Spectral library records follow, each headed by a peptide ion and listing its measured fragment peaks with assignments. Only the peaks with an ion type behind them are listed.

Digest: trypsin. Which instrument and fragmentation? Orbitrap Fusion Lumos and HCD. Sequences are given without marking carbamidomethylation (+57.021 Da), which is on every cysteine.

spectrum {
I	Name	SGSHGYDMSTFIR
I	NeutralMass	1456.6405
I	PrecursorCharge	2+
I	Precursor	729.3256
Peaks
1089.50 | 100 y(9)+ / 613.78 | 46 y(10)++ / 754.39 | 28 y(6)+ / 1032.48 | 27 y(8)+
869.42 | 21 y(7)+ / 369.15 | 20 b(4)+ / 720.32 | 18 prec-H2O++ / 341.16 | 16 a(4)+
426.17 | 13 b(5)+ / 175.12 | 12 y(1)+ / 351.14 | 11 b(4)-H2O+ / 657.30 | 10 y(11)++
704.26 | 9 b(7)+ / 623.35 | 7 y(5)+ / 685.81 | 7 y(12)++ / 561.24 | 7 a(6)+
589.23 | 7 b(6)+ / 225.10 | 6 internal SH / 195.09 | 6 internal HG / 136.08 | 5 imm. Y
648.29 | 4 y(11)-H2O++ / 435.27 | 4 y(3)+ / 288.20 | 3 y(2)+ / 398.18 | 3 a(5)+
}
Confidence in the match: 0.99

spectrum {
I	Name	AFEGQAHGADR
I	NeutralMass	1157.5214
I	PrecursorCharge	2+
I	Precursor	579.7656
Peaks
191.12 | 100 a(2)+ / 626.30 | 85 y(6)+ / 940.42 | 81 y(9)+ / 811.38 | 77 y(8)+
418.20 | 54 y(4)+ / 470.71 | 49 y(9)++ / 555.26 | 48 y(5)+ / 406.19 | 41 y(8)++
219.11 | 38 b(2)+ / 120.08 | 36 imm. F / 175.12 | 32 y(1)+ / 544.25 | 24 y(10)++
348.15 | 17 b(3)+ / 923.40 | 15 y(9)-NH3+ / 110.07 | 14 imm. H
}
Confidence in the match: 0.99